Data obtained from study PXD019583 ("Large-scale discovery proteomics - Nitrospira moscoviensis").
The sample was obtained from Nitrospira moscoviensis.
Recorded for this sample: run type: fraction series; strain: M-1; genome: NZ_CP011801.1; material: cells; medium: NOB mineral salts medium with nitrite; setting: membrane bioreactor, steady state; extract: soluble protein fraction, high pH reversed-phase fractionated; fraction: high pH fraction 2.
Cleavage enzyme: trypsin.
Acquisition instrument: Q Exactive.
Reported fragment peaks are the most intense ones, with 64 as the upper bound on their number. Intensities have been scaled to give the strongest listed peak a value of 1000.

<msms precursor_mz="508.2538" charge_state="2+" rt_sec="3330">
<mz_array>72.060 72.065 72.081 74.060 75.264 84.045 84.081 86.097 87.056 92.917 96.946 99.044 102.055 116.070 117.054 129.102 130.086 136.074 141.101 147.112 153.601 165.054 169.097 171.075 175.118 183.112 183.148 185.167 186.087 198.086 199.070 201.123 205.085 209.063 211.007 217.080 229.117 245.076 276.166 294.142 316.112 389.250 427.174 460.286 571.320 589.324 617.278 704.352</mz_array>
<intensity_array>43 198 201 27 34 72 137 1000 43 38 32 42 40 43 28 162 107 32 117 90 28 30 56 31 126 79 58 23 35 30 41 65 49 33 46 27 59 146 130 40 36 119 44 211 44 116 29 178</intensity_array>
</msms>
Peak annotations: 86.10 (immonium L/I), 460.29 (y4), 704.35 (y6), 245.08 (int. DE), 276.17 (y2), 175.12 (y1), 389.25 (y3), 589.32 (y5), 183.11 (int. SI-H2O), 84.05 (a1), 201.12 (int. SI), 229.12 (int. ID), 571.32 (y5-H2O), 427.17 (b4), 199.07 (b2), 102.06 (immonium E), 294.14 (b3-H2O), 316.11 (int. DEA), 171.08 (a2), 74.06 (immonium T), 217.08 (int. DE-CO)
Best hit: (-17.03)-QSIDEALTR [99%]
Modifications: cyclisation to pyroglutamate on the N-terminus; Bonds covered: 7 of 8; Organism: Nitrospira moscoviensis; Precursor neutral mass: 1014.493 Da; Residues whose order the peaks leave open: Q1-S2